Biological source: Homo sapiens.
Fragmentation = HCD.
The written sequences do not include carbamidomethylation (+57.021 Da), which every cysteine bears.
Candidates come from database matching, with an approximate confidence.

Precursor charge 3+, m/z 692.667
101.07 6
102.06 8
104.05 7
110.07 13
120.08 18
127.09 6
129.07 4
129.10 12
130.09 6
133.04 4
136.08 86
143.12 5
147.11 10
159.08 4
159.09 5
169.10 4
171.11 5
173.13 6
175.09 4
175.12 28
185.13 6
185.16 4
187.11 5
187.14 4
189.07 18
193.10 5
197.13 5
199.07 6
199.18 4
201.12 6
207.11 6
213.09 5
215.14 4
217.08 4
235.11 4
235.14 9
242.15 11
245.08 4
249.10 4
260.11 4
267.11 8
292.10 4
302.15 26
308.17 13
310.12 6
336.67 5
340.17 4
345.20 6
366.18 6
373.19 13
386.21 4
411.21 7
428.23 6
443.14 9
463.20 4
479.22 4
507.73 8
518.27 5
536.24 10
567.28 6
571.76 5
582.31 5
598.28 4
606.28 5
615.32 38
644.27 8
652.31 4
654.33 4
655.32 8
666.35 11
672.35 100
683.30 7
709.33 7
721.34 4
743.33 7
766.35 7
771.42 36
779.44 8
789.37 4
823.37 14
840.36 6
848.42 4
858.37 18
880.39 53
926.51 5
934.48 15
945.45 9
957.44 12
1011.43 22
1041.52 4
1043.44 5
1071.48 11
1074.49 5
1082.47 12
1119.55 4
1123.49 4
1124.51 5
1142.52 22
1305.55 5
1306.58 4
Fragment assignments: {"y1": 175.12, "y4": 518.27, "y5": 615.32, "y5++": 308.17, "y6": 672.35, "y6++": 336.67, "y7": 771.42, "y7++": 386.21, "y8": 934.48, "b2": 267.11, "b3": 366.18, "b5": 644.27, "b6": 743.33, "b7": 858.37, "b8": 957.44, "b8++": 479.22, "b9++": 507.73, "b10": 1071.48, "b10++": 536.24, "b11": 1142.52, "b11++": 571.76, "y6-H2O": 654.33, "y6-NH3": 655.32, "b2-H2O": 249.10, "b4-H2O": 463.20, "b7-H2O": 840.36, "b11-H2O": 1124.51, "a1": 102.06, "int. GA": 129.07, "int. AY-CO": 207.11, "int. AY": 235.11, "imm(Q)": 101.07, "imm(H)": 110.07, "imm(Y)": 136.08}
What it could be:
- EHVDYVDVGGAYVGPTQNR	99%
Formula: C90H134N26O31
Theoretical neutral mass: 2074.9708 Da
Intensity explained: 51%
Bonds covered: 14 of 18
Protein: Amine oxidase [flavin-containing] A (MAOA, P21397)
Location: 58-76
Observed mass: 2074.979 Da
Order taken from the database: E1-H2, D4-Y5, T16-N18